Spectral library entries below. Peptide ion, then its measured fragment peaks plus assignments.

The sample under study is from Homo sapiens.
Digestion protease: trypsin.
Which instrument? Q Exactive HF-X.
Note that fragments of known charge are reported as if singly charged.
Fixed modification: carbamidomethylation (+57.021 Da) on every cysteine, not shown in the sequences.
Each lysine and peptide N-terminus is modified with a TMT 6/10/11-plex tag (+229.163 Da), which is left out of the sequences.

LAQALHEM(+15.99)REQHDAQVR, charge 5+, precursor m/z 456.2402
101.0712=0.13 immonium Q
110.0715=1.00 immonium H
158.0928=0.09 y1-17
175.1194=0.33 y1
230.1710=0.55 intact tag
248.1815=0.08
267.1106=0.08 internal-HE
274.1884=0.13 y2
315.2603=0.15 a1
343.2553=0.52 b1
385.2203=0.09 y3-17
402.2471=0.14 y3
414.2928=0.47 b2
431.3192=0.25
473.2845=0.30 y4
543.3547=0.09
588.3118=0.14 y5
596.3640=0.07 b4-17
613.3890=0.23 b4
725.3708=0.09 y6
872.4152=0.08
946.6585=0.14
1015.4379=0.08
1221.6134=0.20 y10-64
1239.7264=0.08
1267.7195=0.10
1332.6394=0.11
1346.9301=0.08
1350.6549=0.29 y11-64
1366.8801=0.14
1451.9399=0.07
1470.6907=0.10
1487.7150=0.53 y12-64
1551.7131=0.07 y12
1551.9615=0.08
1603.0529=0.18
1606.0616=0.16
1624.0371=0.29
1760.1786=0.65
1824.1827=0.09
Reliability: confident, 99%

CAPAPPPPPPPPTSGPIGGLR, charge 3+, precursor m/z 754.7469
102.0552=0.04
110.0715=0.08
120.0811=0.04
166.0616=0.02
167.1183=0.06 internal-PP-28
169.0976=0.02 internal-AP
173.1502=0.02
175.1195=0.11 y1
195.1134=0.09 internal-PP
230.1709=0.26 intact tag
235.1196=0.07
264.1715=0.03
290.1468=0.10
301.2446=0.06
329.2397=0.15
376.2766=0.03
390.2017=0.08 b1
433.2442=0.03 a2
442.3240=0.14
461.2390=0.20 b2
558.2922=0.17 b3
601.3344=0.12 a4
629.3297=1.00 b4
648.4414=0.04
676.4362=0.07
682.3929=0.04
726.3824=0.33 b5
823.4353=0.05 b6
954.5396=0.12 y10
981.5419=0.04
1034.5685=0.02 y11-17
1051.5927=0.31 y11
1131.6221=0.03 y12-17
1148.6466=0.30 y12
1245.6984=0.28 y13
1342.7515=0.15 y14
1440.8188=0.03
1821.9209=0.03
2105.3337=0.05
2262.4607=0.07
Reliability: confident, 99%

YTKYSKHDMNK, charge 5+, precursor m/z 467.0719
104.0530=0.03 immonium M
110.0715=0.38 immonium H
136.0761=0.10 immonium Y
157.1259=0.03
171.0768=0.04
214.5070=0.02
219.0803=0.04
230.1709=0.51 intact tag
253.0939=0.04 internal-HD
313.2445=0.03
330.2709=0.03
376.2767=0.16 y1
393.2331=0.03 b1
473.2932=0.05 y2-17
490.3200=0.26 y2
621.3602=0.09 y3
736.3884=0.06 y4
823.5451=0.03 a3
851.5412=0.16 b3
1014.6056=0.07 b4
1101.6371=0.05 b5
1118.6627=0.04
1275.7823=0.06
1301.7712=0.05
1304.7781=0.04
1399.8705=0.04
1410.8350=0.06
1430.9008=0.64 a6
1458.8962=1.00 b6
1554.8612=0.08
1567.9604=0.20 a7
1595.9546=0.19 b7
1638.9985=0.09
1646.0847=0.03
1710.9825=0.56 b8
1736.0164=0.03
1802.2078=0.10
1957.0530=0.07
1975.0829=0.02
2176.2153=0.05
Reliability: confident, 99%

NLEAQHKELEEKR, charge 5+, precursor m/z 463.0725
101.0714=0.01 immonium Q
102.0554=0.04 immonium E
110.0716=0.10 immonium H
167.0561=0.02
175.1196=0.06 y1
193.8501=0.01
214.6235=0.15
214.6321=0.02
230.1712=0.17 intact tag
230.1800=0.01
274.1885=0.02
344.2143=0.07 b1
359.0297=0.06
360.0296=0.14
376.2757=0.02
408.2751=0.06
415.2225=0.07
429.3037=0.02 a2
430.0901=0.03
445.2985=0.02
452.2783=0.01 y5(2+)
457.2989=0.08 b2
470.6053=0.01
487.3091=0.01
516.7990=0.02 y6(2+)
526.3561=0.02
532.3773=0.04 y2
574.3783=0.05
576.3419=0.03
586.3422=0.07 b3
633.4154=0.02
657.3812=0.02 b4
841.4607=0.01
1387.5568=0.03
1389.8517=0.05 y7
1527.9149=0.05
1628.3171=0.01
1637.9410=0.05 y9-17
1849.2122=1.00
1849.8774=0.03
Reliability: confident, 99%

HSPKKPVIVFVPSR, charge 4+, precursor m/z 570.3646
110.0715=0.19 immonium H
120.0811=0.19 immonium F
156.0773=0.08
167.0932=0.10
175.1195=0.32 y1
197.0927=0.19
225.0876=0.31
230.1710=0.80 intact tag
342.1783=0.15 y3-17
343.2551=0.09
359.2047=0.13 y3
367.2303=0.11 b1
376.2767=0.20
454.2624=0.08 b2
575.3734=0.09
601.2971=0.10
605.3424=0.11 y5
704.4116=0.10 y6
1013.6176=0.17 y9
1076.6550=0.09
1110.7126=0.11
1140.6027=0.13
1161.6962=0.09
1265.8329=0.10 b5
1275.7413=0.14
1433.9601=0.21 a7
1461.9561=0.29 b7
1547.0450=0.10 a8
1575.0400=0.34 b8
1668.0632=0.11
1674.1089=0.29 b9
1757.1025=0.12
1821.1790=0.21 b10
1826.1921=0.12
1912.2209=0.14 y13
1965.1964=0.11
2104.3059=0.09
2121.3186=0.25
2123.3235=0.64
2278.4438=1.00 p
Reliability: confident, 99%